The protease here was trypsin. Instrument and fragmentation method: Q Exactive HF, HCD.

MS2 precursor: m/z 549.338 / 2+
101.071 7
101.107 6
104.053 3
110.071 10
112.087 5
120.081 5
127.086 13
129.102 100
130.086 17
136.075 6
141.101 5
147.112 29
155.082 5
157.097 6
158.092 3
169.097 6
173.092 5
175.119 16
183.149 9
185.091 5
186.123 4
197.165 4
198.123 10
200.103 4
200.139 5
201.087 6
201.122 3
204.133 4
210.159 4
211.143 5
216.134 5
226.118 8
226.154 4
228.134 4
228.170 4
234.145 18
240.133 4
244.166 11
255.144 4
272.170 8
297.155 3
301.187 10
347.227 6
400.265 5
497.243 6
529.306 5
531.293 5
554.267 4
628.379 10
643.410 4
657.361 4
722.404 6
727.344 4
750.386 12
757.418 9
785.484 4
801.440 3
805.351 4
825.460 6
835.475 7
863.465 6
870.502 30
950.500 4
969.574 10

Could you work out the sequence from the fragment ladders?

The precursor is at m/z 549.338, its charge is 2+, and its neutral mass is 1096.661 Da.

y ions, from the C-terminus, starting at water plus a proton (19.018):
y1 175.119: +156.101 = R
y2 272.170: +97.051 = P
y3 400.265: +128.095 = K
y4 529.306: +129.041 = E
y5 628.379: +99.073 = V
y6 757.418: +129.039 = E
y7 870.502: +113.084 = L/I
y8 969.574: +99.072 = V
Step from the last y ion to MH+: 128.09 = K

Match: KVLEVEKPR, calculated mass 1096.660 Da. Telling L from I takes more than these masses.

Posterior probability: 99%
Labelled peaks:
mz,ion
101.11,a1
112.09,imm. R-NH3
158.09,y1-NH3
175.12,y1
210.16,b2-H2O
211.14,b2-NH3
228.17,b2
255.14,y2-NH3
272.17,y2
400.27,y3
529.31,y4
628.38,y5
757.42,y6
870.50,y7
969.57,y8